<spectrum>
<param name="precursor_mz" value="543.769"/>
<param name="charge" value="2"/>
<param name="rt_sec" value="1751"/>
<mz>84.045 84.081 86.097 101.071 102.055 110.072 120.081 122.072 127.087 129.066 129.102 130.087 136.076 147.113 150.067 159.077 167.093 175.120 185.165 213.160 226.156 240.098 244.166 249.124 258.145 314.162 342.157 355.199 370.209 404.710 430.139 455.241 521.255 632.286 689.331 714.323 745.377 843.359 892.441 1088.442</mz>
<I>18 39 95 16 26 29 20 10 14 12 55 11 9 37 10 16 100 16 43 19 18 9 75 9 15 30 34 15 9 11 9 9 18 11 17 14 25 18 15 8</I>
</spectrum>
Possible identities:
* H[Carbamidomethyl]FISGDEPK (confidence 50%)
* [Carbamidomethyl]-HFISGDEPK (confidence 35%)
From protein: 2',3'-cyclic-nucleotide 3'-phosphodiesterase (Cnp, P16330)
Position in protein: 224-232
Neutral mass: 1085.523 Da
Explained peaks for the first candidate: [(84.045, "imm E-H2O"), (84.081, "imm K-NH3"), (86.097, "imm L/I"), (102.055, "imm E"), (110.072, "imm H"), (120.081, "imm F"), (129.102, "y1-H2O"), (130.087, "y1-NH3"), (147.113, "y1"), (167.093, "a1"), (226.156, "y2-H2O"), (244.166, "y2"), (258.145, "int(ISG)"), (314.162, "a2"), (342.157, "b2"), (355.199, "y3-H2O"), (455.241, "b3"), (632.286, "y6"), (714.323, "b6"), (745.377, "y7"), (843.359, "b7"), (892.441, "y8")]

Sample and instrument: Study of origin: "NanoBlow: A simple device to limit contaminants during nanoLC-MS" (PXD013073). Biological source: Mus musculus. Conditions of this sample: material: brain tryptic digest; dose: 100 ng peptide injected. enzyme=trypsin. Run on Q Exactive, fragmented with HCD.